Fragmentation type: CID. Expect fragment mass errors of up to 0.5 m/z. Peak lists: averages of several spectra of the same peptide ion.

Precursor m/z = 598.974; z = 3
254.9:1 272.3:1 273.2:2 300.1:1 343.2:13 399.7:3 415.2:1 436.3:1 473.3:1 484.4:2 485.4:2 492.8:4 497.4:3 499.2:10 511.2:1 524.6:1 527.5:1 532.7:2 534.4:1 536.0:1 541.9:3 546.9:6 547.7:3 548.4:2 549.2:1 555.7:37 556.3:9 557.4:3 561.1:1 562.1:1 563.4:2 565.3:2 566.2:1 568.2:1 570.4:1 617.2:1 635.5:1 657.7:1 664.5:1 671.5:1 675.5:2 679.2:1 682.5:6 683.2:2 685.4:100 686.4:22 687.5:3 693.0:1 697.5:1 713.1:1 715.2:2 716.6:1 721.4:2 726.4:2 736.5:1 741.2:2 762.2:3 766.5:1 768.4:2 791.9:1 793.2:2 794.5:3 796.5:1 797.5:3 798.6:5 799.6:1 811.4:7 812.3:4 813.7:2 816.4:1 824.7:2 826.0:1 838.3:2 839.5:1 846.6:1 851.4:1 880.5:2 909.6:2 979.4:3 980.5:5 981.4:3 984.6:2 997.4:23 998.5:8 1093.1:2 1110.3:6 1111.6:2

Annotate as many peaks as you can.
[(685.4, "y6"), (343.2, "y6(2+)"), (798.6, "y7 +I"), (399.7, "y7(2+)"), (984.6, "y8 +W"), (492.8, "y8(2+)"), (762.2, "y12(2+)"), (797.5, "y13(2+) +A"), (682.5, "b6"), (811.4, "b7 +E"), (997.4, "b8 +W"), (499.2, "b8(2+)"), (555.7, "b9(2+) +I"), (565.3, "b5-H2O"), (979.4, "b8-H2O"), (546.9, "b9-H2O(2+)"), (686.4, "y6+i"), (799.6, "y7+i"), (812.3, "b7+i"), (998.5, "b8+i")]

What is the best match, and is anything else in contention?
NSAYFVEWIPDNVLK
Probability correct: 0.99

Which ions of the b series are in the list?
b6, b7, b8 and b9.

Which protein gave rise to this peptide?
Tubulin beta chain (nda3, P05219), residues 337 to 351.